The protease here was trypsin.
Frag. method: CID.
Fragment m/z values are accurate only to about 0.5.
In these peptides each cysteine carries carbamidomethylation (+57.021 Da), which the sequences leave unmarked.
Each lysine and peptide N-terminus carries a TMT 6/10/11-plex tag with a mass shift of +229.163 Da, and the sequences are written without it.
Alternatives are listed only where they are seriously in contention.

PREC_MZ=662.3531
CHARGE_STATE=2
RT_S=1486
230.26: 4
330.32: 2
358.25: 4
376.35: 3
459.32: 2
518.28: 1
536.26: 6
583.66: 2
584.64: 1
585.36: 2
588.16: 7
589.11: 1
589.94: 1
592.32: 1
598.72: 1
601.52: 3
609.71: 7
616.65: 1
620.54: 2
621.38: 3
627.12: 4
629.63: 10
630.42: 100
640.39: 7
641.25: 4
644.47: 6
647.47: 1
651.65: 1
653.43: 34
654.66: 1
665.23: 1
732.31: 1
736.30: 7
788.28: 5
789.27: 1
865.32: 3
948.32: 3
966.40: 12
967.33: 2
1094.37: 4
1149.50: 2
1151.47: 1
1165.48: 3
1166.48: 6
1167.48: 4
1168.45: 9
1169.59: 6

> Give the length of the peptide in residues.
Peptide length = 7 residues.

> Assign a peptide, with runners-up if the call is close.
QTEAECK (prob. 0.99)

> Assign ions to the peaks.
  653.43 precursor-18^2+
  966.40 y6
  736.30 y4
  588.16 b3
  536.26 y2
  788.28 b5
  948.32 b6
  376.35 y1
  865.32 y5
  967.33 y6 isotope
  665.23 y3
  589.11 b3 isotope
  789.27 b5 isotope

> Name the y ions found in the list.
y1, y2, y3, y4, y5 and y6.

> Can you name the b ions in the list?
b3, b5 and b6.

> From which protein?
Voltage-dependent L-type calcium channel subunit alpha-1C (Cacna1c, Q01815), residues 1064 to 1070.